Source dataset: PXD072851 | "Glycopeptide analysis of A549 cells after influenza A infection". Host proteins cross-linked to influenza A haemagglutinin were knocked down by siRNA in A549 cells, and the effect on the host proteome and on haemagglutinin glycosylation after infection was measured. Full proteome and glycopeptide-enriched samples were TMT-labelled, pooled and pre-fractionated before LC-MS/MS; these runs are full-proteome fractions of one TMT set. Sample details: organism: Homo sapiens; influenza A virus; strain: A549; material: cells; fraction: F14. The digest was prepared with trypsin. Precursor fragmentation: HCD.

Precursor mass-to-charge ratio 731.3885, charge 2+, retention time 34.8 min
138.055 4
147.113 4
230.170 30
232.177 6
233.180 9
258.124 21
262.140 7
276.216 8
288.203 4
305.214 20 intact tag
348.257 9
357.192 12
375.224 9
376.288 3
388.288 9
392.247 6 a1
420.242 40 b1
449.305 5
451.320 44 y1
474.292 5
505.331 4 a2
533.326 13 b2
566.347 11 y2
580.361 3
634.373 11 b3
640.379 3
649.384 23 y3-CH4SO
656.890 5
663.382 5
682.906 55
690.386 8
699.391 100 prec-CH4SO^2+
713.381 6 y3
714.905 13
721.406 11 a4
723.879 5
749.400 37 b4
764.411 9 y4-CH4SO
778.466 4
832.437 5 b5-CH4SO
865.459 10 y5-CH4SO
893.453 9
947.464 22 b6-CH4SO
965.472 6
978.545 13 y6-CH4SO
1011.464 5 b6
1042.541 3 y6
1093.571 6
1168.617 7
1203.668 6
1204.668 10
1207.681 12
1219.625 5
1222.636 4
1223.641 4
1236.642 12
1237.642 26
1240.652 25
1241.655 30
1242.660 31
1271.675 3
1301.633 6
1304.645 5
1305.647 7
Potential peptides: {"[TMTpro]-DLTDM[Oxidation]DK[TMTpro]": 0.90}
Elemental formula: C49[13C]14H106N10[15N]4O22S | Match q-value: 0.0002 | From protein: Cell division cycle protein 27 homolog (CDC27, P30260) | Organism: Homo sapiens